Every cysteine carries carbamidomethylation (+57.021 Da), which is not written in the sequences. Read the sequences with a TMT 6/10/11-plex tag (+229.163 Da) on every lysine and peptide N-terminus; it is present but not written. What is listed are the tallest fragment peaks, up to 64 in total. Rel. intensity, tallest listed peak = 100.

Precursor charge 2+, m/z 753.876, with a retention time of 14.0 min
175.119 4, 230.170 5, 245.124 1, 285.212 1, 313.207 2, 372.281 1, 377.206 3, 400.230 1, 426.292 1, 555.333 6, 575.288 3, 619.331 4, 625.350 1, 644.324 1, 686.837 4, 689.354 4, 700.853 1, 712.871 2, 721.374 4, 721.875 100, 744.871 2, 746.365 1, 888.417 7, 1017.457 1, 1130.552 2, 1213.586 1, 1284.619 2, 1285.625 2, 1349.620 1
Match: M(+15.99)LEPSEGNAASR - very likely
Elemental formula: C58[13C]4H104N17[15N]O23S; Calculated mass: 1505.7347 Da; Matched intensity: 82%; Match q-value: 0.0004; Precursor neutral mass: 1505.737 Da; Residues the ladder does not order: P4-E6, G7-S11
Fragment assignments:
y1 175.119
y6 575.288
y9 888.417
y10 1017.457
y11 1130.552
b1 377.206
b3 619.331
y2-NH3 245.124
b2-CH4SO 426.292
b3-CH4SO 555.333
prec-CH4SO++ 721.875
prec-H2O++ 744.871
cleaved tag 230.170

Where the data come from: Species of origin: Oceanidesulfovibrio marinus. Sample details: run type: fraction series; strain: CS1; material: cells. For digestion, trypsin was used. Fragmentation by HCD; spectra measured on Q Exactive Plus.